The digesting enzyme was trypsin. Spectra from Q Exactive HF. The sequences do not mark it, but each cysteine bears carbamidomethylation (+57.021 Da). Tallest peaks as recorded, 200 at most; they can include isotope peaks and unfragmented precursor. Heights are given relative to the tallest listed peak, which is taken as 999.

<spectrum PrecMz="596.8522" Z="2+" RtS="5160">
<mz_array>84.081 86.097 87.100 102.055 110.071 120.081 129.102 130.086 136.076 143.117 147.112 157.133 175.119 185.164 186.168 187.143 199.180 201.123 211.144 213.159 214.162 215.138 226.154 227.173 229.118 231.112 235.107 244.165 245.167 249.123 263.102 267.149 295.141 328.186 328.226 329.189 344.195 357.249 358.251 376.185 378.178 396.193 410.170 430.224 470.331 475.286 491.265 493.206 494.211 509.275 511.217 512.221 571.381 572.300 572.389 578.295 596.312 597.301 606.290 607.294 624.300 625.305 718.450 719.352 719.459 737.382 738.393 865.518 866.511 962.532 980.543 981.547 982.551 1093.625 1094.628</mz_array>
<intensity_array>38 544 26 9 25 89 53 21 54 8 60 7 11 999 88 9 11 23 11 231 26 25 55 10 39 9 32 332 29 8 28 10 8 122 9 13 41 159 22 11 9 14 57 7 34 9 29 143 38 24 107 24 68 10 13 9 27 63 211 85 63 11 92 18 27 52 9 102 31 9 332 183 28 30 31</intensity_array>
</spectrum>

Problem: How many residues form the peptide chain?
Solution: It has 10 residues.

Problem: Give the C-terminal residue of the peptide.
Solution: Lysine (K)

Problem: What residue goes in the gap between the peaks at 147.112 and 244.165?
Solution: Taking the difference yields 97.053, in agreement with proline (P), residue mass 97.053.

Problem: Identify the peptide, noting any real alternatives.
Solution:
1) VIDFFTILPK: 99%

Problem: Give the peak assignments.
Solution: 147.11 is y1 +K | 244.17 is y2 +P | 357.25 is y3 +L | 470.33 is y4 +I | 571.38 is y5 +T | 718.45 is y6 +F | 865.52 is y7 +F | 980.54 is y8 +D | 1093.63 is y9 +I | 213.16 is b2 +VI | 328.19 is b3 +D | 129.10 is y1-H2O | 130.09 is y1-NH3 | 226.15 is y2-H2O | 962.53 is y8-H2O | 185.16 is a2 | 187.14 is int(TI-CO) | 199.18 is int(IL-CO) | 201.12 is int(ID-CO) | 211.14 is int(LP) | 215.14 is int(TI) | 227.17 is int(IL) | 229.12 is int(ID) | 231.11 is int(FT-H2O) | 235.11 is int(DF-CO) | 249.12 is int(FT) | 263.10 is int(DF) | 267.15 is int(FF-CO) | 295.14 is int(FF) | 376.19 is int(IDF) | 378.18 is int(FFT-H2O) | 396.19 is int(FFT) | 410.17 is int(DFF) | 509.28 is int(FFTI) | 511.22 is int(DFFT) | 84.08 is Imm-K-NH3 | 86.10 is Imm-L/I | 120.08 is Imm-F | 87.10 is Imm-L/I M+1 | 186.17 is a2 M+1 | 214.16 is b2 M+1 | 245.17 is y2 M+1 | 329.19 is b3 M+1 | 358.25 is y3 M+1 | 512.22 is int(DFFT) M+1 | 572.39 is y5 M+1 | 719.46 is y6 M+1 | 981.55 is y8 M+1 | 982.55 is y8 M+2 | 1094.63 is y9 M+1

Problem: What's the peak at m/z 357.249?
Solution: m/z 357.249 represents y3, namely the last 3 residues (LPK), charge 1+.

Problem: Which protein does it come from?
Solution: Lethal giant larvae homologue 2 domain-containing protein (A0A7M7H4I0), residues 332 to 341; number of other genes with the same peptide: 5.

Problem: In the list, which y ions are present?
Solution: y1, y2, y3, y4, y5, y6, y7, y8 and y9.